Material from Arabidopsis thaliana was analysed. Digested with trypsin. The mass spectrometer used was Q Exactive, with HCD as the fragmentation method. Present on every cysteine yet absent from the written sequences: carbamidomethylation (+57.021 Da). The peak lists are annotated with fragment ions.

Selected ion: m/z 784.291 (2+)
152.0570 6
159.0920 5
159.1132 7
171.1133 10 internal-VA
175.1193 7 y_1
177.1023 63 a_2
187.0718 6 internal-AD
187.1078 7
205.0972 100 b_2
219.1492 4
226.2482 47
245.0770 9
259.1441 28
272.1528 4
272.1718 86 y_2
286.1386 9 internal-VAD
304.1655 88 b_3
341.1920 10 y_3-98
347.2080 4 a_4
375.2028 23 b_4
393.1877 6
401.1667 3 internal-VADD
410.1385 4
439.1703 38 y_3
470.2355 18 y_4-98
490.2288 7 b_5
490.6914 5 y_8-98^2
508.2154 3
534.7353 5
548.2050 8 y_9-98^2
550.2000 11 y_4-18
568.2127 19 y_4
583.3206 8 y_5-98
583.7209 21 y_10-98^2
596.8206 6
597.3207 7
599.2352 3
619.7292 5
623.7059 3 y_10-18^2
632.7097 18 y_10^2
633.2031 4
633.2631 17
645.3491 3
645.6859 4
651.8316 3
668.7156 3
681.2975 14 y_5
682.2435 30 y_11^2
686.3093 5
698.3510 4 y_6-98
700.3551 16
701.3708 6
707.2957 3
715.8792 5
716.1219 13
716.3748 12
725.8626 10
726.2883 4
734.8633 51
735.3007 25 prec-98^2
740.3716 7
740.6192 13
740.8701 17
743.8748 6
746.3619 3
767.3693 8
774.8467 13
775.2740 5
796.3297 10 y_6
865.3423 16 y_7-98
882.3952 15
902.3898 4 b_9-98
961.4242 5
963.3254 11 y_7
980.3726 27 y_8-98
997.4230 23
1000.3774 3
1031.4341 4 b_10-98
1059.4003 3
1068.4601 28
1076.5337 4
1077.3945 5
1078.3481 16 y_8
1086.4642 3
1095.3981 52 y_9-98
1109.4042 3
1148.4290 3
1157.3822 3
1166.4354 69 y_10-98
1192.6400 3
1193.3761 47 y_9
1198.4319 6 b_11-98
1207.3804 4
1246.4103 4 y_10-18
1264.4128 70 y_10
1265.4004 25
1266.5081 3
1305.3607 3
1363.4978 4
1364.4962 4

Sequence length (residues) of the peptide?
Length: 13 residues.

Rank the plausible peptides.
GFVADDS(ph)DIES(ph)PR (prob. 0.99)

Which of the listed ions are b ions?
b2, b3, b4 and b5.

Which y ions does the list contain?
y1, y2, y3, y4, y5, y6, y7, y8, y9, y10 and y11.